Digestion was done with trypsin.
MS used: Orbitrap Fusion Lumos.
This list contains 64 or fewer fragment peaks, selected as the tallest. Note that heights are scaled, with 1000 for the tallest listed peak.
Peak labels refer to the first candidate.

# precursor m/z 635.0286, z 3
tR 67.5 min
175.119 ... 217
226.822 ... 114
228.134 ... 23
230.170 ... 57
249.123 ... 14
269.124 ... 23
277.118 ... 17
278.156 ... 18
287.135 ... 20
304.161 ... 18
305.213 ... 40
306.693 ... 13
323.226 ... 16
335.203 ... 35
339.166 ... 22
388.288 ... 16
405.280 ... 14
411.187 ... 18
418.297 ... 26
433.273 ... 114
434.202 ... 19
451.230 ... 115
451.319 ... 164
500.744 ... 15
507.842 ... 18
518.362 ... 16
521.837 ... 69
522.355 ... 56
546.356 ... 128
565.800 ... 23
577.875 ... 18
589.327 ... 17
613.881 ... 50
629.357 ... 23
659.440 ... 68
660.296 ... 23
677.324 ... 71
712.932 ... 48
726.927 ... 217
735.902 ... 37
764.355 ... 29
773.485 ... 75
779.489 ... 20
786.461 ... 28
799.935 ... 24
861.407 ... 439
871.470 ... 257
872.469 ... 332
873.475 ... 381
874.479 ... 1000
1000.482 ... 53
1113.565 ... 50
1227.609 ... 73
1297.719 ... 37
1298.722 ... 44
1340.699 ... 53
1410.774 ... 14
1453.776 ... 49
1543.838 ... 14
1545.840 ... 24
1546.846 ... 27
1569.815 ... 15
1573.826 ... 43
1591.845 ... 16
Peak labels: y1 at 175.119 | int(LN) at 228.134 | int(EF-CO) at 249.123 | int(EF) at 277.118 | y2-NH3 at 287.135 | y2 at 304.161 | tag ion at 305.213 | y5^2 at 339.166 | a1 at 405.280 | int(PSPE) at 411.187 | b1 at 433.273 | y3-NH3 at 434.202 | y3 at 451.230 | y8-NH3^2 at 500.744 | a2 at 518.362 | b6^2 at 521.837 | b2 at 546.356 | y9^2 at 565.800 | b8^2 at 613.881 | p-NH3^3 at 629.357 | b3 at 659.440 | y5-NH3 at 660.296 | y5 at 677.324 | b10^2 at 726.927 | y12^2 at 735.902 | y6 at 764.355 | b4 at 773.485 | y7 at 861.407 | y8-NH3 at 1000.482 | y9-NH3 at 1113.565 | y10-NH3 at 1227.609 | y11-NH3 at 1340.699 | y12-NH3 at 1453.776
First choice: (+304.21)-QLLNLRPSPEFER (confidence 99%)
Chemical formula: C79[13C]7H140N22[15N]2O24; Theoretical neutral mass: 1902.0648 Da; Error: -0.4 ppm; Cleavages seen: 10 of 12; Measured neutral mass: 1902.064 Da